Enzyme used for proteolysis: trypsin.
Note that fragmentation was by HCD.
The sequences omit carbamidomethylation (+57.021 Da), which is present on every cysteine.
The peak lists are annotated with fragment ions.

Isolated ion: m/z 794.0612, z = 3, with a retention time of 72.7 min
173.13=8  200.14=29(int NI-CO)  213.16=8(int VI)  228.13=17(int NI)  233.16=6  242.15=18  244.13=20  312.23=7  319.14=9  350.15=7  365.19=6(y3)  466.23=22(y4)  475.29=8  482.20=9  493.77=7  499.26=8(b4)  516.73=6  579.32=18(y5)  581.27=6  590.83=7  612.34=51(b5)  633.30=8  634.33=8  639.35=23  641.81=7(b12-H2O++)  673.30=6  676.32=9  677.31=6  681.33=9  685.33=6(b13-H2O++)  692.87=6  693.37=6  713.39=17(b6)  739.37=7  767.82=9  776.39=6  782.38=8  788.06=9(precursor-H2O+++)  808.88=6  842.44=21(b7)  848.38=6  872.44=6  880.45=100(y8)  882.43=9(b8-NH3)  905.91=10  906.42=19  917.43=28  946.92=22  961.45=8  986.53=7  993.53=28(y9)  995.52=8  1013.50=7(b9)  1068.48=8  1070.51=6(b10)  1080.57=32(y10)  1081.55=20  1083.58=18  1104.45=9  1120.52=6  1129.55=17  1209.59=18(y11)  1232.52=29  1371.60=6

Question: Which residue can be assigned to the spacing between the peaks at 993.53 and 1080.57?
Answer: A difference of 87.04 is observed; it matches serine (S), residue mass 87.03.

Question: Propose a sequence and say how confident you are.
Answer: {"DRNIITEGNGTESLN[+0.9840]SVITSMK": 0.99}

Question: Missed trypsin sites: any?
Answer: 1 missed, following R2.